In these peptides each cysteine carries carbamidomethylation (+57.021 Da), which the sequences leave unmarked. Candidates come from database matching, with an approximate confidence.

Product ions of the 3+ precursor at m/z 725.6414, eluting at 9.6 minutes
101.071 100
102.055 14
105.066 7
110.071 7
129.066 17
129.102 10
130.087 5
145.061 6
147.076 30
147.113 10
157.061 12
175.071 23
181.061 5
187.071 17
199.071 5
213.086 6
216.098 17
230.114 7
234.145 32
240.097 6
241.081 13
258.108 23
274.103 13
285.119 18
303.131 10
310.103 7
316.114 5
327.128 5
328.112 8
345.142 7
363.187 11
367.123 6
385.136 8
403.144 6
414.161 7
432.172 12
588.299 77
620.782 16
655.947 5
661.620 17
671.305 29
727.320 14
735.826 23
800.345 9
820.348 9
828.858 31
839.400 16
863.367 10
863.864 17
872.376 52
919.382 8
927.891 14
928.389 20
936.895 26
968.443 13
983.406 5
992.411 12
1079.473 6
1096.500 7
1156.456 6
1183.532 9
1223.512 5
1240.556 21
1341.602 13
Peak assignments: 147.113: y1, 234.145: y2, 363.187: y3, 588.299: y5, 839.400: y7, 968.443: y8, 1096.500: y9, 1183.532: y10, 1240.556: y11, 620.782: y11^2+, 1341.602: y12, 671.305: y12^2+, 735.826: y13^2+, 800.345: y14^2+, 828.858: y15^2+, 872.376: y16^2+, 936.895: y17^2+, 175.071: b2, 303.131: b3, 432.172: b4, 129.102: y1-H2O, 130.087: y1-NH3, 1079.473: y9-NH3, 820.348: y15-NH3^2+, 863.367: y16-H2O^2+, 863.864: y16-NH3^2+, 927.891: y17-H2O^2+, 928.389: y17-NH3^2+, 992.411: y18-NH3^2+, 157.061: b2-H2O, 285.119: b3-H2O, 414.161: b4-H2O, 147.076: a2, 145.061: internal-SG, 187.071: internal-GE, 216.098: internal-SQ, 230.114: internal-QE-CO, 240.097: internal-QE-H2O, 258.108: internal-QE, 274.103: internal-ESG, 316.114: internal-GEE, 327.128: internal-SQE-H2O, 345.142: internal-SQE, 403.144: internal-ESGE, 101.071: imm Q, 102.055: imm E, 110.071: imm H
Candidates:
  SSQESGEETGSQENHPQESK	99%
Modifications: none; Formula: C84H131N27O41; Monoisotopic mass: 2173.8996 Da; Matched intensity: 86%; Cleavages seen: 16 of 19; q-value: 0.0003; Source protein: Secretogranin-1 (CHGB, P05060); Protein positions: 235-254; Neutral mass: 2173.902 Da

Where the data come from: The sample analysed here came from Homo sapiens. The protease here was trypsin. Fragmented using HCD.